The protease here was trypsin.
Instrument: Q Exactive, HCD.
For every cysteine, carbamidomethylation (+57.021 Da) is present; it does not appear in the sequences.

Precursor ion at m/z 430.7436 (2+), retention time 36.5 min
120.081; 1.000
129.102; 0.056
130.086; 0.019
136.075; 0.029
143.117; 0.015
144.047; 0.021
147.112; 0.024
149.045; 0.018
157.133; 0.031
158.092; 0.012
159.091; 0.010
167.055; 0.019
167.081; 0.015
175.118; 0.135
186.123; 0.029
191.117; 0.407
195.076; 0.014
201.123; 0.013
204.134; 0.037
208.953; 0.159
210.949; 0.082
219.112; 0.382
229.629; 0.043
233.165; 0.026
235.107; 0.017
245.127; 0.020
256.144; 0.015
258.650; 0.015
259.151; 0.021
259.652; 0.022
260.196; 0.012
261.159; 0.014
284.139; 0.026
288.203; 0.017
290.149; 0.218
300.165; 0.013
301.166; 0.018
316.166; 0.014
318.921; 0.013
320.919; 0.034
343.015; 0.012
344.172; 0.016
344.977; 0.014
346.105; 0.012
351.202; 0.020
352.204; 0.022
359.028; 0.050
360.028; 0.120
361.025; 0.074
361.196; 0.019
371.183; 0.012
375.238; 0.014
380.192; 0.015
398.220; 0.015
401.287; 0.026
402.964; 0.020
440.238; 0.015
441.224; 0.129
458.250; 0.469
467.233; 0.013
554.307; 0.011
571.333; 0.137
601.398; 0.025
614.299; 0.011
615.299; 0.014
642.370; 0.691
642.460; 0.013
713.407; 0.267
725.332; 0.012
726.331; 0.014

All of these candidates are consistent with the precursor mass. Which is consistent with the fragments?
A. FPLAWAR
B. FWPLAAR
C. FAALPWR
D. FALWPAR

Option C, FAALPWR.

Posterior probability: 99%
Peaks accounted for: 120.081 Imm-F; 158.092 y1-NH3; 159.091 Imm-W; 175.118 y1; 191.117 a2; 219.112 b2; 256.144 int(PW-CO); 284.139 int(PW); 290.149 b3; 344.172 y2-NH3; 361.196 y2; 440.238 y3-H2O; 441.224 y3-NH3; 458.250 y3; 554.307 y4-NH3; 571.333 y4; 642.370 y5; 713.407 y6